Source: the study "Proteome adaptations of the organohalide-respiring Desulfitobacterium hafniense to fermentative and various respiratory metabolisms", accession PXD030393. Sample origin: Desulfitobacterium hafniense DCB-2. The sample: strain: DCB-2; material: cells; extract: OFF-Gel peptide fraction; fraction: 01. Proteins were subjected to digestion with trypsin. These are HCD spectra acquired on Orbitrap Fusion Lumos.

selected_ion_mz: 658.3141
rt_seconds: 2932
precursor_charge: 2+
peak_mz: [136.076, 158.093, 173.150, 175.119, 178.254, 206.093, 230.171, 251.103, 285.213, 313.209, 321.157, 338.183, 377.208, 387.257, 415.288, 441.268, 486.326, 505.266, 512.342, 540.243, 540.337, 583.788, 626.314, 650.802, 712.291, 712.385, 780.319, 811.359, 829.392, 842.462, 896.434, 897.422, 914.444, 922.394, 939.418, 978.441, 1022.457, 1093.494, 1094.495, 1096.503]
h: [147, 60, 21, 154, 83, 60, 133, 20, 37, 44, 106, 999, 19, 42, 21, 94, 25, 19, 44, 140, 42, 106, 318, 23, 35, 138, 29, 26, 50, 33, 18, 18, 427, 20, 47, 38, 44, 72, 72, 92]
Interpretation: (+229.16)-M(+15.99)QVGDSDYR, probability 0.99
Modified residues: a TMT 6/10/11-plex tag on the N-terminus and oxidation on M1
Calculated monoisotopic mass: 1314.6077 Da
Intensity explained: 76%
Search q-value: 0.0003
Protein match: Uncharacterized protein (Dhaf_0628, B8FV48)
Residues: 185-193
Taxon: Desulfitobacterium hafniense
Precursor neutral mass: 1314.614 Da
Stretches of unproven order: G4-D5, S6-D7
Fragment assignments: 136.076: immonium Y, 158.093: y1-NH3, 175.119: y1, 230.171: intact tag, 321.157: y2-NH3, 338.183: y2, 377.208: b1, 441.268: b2-CH4SO, 505.266: b2, 540.243: y4, 540.337: b3-CH4SO, 626.314: parent-CH4SO²⁺, 712.291: y6, 712.385: b5-CH4SO, 811.359: y7, 914.444: b7-CH4SO, 922.394: y8-NH3, 939.418: y8, 978.441: b7